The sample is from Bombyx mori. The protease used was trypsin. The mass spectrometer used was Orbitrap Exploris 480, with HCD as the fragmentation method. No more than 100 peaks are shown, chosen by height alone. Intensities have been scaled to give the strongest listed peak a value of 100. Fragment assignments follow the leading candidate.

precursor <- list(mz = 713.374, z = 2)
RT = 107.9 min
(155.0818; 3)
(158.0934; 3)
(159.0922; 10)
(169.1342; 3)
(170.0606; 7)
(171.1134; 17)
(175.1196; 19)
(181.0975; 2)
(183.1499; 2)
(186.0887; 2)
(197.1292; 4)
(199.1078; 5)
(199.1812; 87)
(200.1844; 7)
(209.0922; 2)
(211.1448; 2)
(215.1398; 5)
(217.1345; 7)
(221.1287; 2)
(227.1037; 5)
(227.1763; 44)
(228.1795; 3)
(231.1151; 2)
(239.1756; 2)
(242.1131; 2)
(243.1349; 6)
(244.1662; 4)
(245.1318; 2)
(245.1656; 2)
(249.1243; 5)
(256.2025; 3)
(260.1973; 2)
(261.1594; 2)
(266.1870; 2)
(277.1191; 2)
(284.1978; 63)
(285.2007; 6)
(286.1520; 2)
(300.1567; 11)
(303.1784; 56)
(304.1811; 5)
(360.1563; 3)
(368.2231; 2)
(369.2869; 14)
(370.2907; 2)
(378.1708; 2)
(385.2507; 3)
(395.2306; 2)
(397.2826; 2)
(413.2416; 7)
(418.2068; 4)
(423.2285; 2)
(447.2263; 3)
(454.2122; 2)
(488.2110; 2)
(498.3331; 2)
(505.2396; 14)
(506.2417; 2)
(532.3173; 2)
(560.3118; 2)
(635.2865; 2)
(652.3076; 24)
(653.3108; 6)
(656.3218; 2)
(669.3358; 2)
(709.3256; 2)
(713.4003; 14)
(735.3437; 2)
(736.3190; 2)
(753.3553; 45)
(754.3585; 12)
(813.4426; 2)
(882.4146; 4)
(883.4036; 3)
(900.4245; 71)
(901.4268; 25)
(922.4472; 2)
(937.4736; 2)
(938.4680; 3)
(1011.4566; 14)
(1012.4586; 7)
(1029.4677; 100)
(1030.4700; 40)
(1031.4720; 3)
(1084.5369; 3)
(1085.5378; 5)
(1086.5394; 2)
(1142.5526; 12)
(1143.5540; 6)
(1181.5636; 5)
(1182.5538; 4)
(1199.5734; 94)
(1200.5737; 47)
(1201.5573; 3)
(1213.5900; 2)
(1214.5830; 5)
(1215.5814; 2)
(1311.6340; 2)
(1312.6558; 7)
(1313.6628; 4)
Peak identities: 175.1196 y1 +R, 303.1784 y3 +GA, 418.2068 y4 +D, 505.2396 y5 +S, 652.3076 y6 +F, 753.3553 y7 +T, 900.4245 y8 +F, 1029.4677 y9 +E, 1142.5526 y10 +I, 1199.5734 y11 +G, 1312.6558 y12 +L, 227.1763 b2 +LL, 284.1978 b3 +G, 397.2826 b4 +I, 158.0934 y1-NH3, 286.1520 y3-NH3, 488.2110 y5-NH3, 635.2865 y6-NH3, 735.3437 y7-H2O, 882.4146 y8-H2O, 883.4036 y8-NH3, 1011.4566 y9-H2O, 1181.5636 y11-H2O, 266.1870 b3-H2O, 199.1812 a2, 256.2025 a3, 369.2869 a4, 171.1134 int. LG, 215.1398 int. IE-CO, 221.1287 int. FT-CO, 231.1151 int. FT-H2O, 243.1349 int. IE, 249.1243 int. FT, 277.1191 int. EF, 300.1567 int. GIE, 413.2416 int. LGIE, 447.2263 int. GIEF, 200.1844 a2+i, 228.1795 b2+i, 285.2007 b3+i, 304.1811 y3+i, 370.2907 a4+i, 506.2417 y5+i, 653.3108 y6+i, 754.3585 y7+i, 901.4268 y8+i, 1012.4586 y9-H2O+i, 1030.4700 y9+i, 1031.4720 y9+2i, 1143.5540 y10+i, 1200.5737 y11+i, 1313.6628 y12+i
Putative IDs:
- LLGIEFTFSDGAR	0.99
Intensity explained: 86%
Backbone bonds with an ion: 11 of 12
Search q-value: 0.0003
Source protein: Vasa intronic protein (101741313, H9JB09)
Protein positions: 325-337
Measured neutral mass: 1424.733 Da